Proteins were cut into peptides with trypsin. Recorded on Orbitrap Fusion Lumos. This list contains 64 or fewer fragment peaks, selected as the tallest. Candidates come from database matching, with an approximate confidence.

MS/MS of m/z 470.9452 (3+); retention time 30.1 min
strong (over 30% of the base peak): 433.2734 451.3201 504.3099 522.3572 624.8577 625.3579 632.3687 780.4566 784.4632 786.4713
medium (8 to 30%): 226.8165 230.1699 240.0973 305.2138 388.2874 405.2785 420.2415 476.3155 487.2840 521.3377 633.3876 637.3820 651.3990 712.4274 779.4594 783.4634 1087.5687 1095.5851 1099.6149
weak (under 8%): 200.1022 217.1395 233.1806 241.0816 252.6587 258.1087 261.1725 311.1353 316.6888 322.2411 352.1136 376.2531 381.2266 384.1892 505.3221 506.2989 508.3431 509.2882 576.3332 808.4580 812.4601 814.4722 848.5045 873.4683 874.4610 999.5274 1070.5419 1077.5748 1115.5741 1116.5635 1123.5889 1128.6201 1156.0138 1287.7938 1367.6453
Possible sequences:
1. (tmtpro)-QAQQEAK(tmtpro): 0.99
PTMs: a TMTpro tag on the N-terminus and a TMTpro tag on K7
Chemical formula: C48[13C]14H105N13[15N]4O19
Monoisotopic mass: 1409.8124 Da
Precursor mass error: +1.0 ppm
Explained intensity: 39%
Measured neutral mass: 1409.814 Da
Stretches of unproven order: none
Assignments:
305.2138 → cleaved tag
381.2266 → y_4-18^2+
405.2785 → a_1
433.2734 → b_1
451.3201 → y_1
476.3155 → a_2
487.2840 → b_2-17
504.3099 → b_2
522.3572 → y_2
632.3687 → b_3
633.3876 → y_3-18
651.3990 → y_3
779.4594 → y_4